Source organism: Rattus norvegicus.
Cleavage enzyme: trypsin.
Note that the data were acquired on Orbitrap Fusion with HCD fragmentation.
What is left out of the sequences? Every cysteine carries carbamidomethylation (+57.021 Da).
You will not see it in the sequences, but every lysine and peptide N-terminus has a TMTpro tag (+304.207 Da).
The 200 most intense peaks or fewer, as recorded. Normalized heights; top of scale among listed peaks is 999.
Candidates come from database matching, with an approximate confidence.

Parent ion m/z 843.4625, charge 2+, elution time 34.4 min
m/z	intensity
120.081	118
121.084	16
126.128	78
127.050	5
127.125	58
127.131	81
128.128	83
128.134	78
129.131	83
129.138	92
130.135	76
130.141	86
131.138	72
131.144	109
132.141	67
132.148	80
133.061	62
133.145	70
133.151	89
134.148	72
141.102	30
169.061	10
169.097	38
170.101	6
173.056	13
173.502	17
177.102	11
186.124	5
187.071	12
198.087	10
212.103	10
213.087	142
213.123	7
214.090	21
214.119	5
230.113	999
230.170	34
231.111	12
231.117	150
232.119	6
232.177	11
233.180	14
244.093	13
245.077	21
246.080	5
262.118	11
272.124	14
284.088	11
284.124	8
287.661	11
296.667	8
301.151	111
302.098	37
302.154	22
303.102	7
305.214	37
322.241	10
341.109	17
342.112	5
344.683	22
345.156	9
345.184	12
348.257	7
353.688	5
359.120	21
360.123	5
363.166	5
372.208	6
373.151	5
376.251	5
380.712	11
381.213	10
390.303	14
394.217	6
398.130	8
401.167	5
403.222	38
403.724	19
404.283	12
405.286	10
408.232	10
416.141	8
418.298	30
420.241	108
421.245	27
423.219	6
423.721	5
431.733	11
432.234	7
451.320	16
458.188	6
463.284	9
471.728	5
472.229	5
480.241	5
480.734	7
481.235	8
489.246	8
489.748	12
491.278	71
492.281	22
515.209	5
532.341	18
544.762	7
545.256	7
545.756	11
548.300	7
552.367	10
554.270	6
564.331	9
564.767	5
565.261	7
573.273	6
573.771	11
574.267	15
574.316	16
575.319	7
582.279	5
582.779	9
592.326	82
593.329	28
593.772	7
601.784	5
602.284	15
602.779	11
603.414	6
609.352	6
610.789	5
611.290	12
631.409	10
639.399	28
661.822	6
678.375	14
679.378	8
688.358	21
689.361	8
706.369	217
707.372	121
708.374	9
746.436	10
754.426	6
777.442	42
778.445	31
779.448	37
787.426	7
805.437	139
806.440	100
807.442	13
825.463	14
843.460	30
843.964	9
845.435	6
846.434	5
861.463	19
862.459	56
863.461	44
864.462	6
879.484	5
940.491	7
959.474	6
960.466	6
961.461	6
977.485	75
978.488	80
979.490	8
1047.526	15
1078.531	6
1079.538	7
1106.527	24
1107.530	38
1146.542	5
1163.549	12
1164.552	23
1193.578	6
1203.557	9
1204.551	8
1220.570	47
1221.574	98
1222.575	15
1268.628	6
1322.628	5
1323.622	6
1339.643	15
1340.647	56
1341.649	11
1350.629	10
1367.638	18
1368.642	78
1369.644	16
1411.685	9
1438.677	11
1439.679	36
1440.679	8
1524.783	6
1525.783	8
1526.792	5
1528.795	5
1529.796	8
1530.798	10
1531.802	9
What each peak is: 451.32 (y1+), 552.37 (y2+), 639.40 (y3+), 754.43 (y4+), 825.46 (y5+), 940.49 (y6+), 1268.63 (y9+), 418.30 (b1+), 532.34 (b2+), 631.41 (b3+), 746.44 (b4+), 861.46 (b5+), 1047.53 (b7+), 390.30 (a1+), 603.41 (a3+), 843.46 (precursor++), 305.21 (cleaved tag), 126.13 (tag reporter), 127.13 (tag reporter), 127.13 (tag reporter), 128.13 (tag reporter), 128.13 (tag reporter), 129.13 (tag reporter), 129.14 (tag reporter), 130.14 (tag reporter), 130.14 (tag reporter), 131.14 (tag reporter), 131.14 (tag reporter), 132.14 (tag reporter), 132.15 (tag reporter), 133.15 (tag reporter), 133.15 (tag reporter), 134.15 (tag reporter), 843.96 (precursor++ isotope)
Peptide: LNVDDADSTK (very likely)
Error: -1.4 ppm
Bond coverage: 9 of 9
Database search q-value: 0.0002
Species: Rattus norvegicus